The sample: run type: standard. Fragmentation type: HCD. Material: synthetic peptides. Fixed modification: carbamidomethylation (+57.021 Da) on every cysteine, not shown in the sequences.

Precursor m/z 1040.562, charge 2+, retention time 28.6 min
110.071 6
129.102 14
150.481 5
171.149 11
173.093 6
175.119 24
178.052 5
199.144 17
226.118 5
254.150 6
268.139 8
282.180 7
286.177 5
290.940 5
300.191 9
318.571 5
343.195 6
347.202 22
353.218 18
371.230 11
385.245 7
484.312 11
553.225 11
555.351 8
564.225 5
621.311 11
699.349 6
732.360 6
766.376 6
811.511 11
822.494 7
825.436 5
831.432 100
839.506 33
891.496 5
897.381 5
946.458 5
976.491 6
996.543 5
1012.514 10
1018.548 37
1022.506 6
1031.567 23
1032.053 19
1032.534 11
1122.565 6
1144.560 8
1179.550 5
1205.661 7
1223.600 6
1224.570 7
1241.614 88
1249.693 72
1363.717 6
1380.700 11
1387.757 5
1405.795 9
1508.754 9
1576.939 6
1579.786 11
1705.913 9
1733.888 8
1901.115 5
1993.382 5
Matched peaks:
175.119  y1
347.202  y3
732.360  y7
831.432  y8
946.458  y9
1144.560  y11
1241.614  y12
621.311  y12 2+
699.349  y13 2+
199.144  b2
300.191  b3
371.230  b4
484.312  b5
555.351  b6
839.506  b8
1249.693  b12
1405.795  b14
1733.888  b17
1223.600  y12-H2O
1224.570  y12-NH3
1380.700  y13-NH3
1508.754  y14-NH3
1579.786  y15-NH3
282.180  b3-H2O
353.218  b4-H2O
822.494  b8-NH3
1387.757  b14-H2O
171.149  a2
811.511  a8
1705.913  a17
1031.567  precursor-H2O 2+
1032.053  precursor-NH3 2+
173.093  int. TA
286.177  int. TAL
385.245  int. VTAL
Hits:
1. VVTALAQRPPTDVGQAEATR (confidence 99%)
PTMs: none | Bond coverage: 14 of 19